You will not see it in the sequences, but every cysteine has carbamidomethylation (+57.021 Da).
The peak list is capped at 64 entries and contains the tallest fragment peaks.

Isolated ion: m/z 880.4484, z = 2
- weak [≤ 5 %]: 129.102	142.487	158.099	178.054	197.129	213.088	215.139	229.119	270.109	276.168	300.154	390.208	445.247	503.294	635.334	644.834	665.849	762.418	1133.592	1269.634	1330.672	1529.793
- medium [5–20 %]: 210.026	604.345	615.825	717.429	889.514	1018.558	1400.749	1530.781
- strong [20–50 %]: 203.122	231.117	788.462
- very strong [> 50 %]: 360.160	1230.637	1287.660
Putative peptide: MVEIGPDETALTLNTR
Certainty: 0.99
Mods: none | Matched intensity: 90% | Backbone bonds with an ion: 13 of 15 | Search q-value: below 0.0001 | Observed mass: 1758.882 Da | Order not shown by the fragments: M1-V2, T15-R16
Fragment matches: 197.129 internal LT-H2O, 203.122 a2, 213.088 internal PD, 215.139 internal LT, 229.119 internal VE, 231.117 b2, 270.109 internal GPD, 276.168 y2, 300.154 internal EIG, 360.160 b3, 390.208 y3, 503.294 y4, 604.345 y5, 615.825 y11++, 635.334 y12-H2O++, 717.429 y6, 788.462 y7, 889.514 y8, 1018.558 y9, 1133.592 y10, 1230.637 y11, 1269.634 y12-H2O, 1287.660 y12, 1400.749 y13, 1529.793 y14

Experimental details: Cleavage enzyme: trypsin. Instrument used: Q Exactive.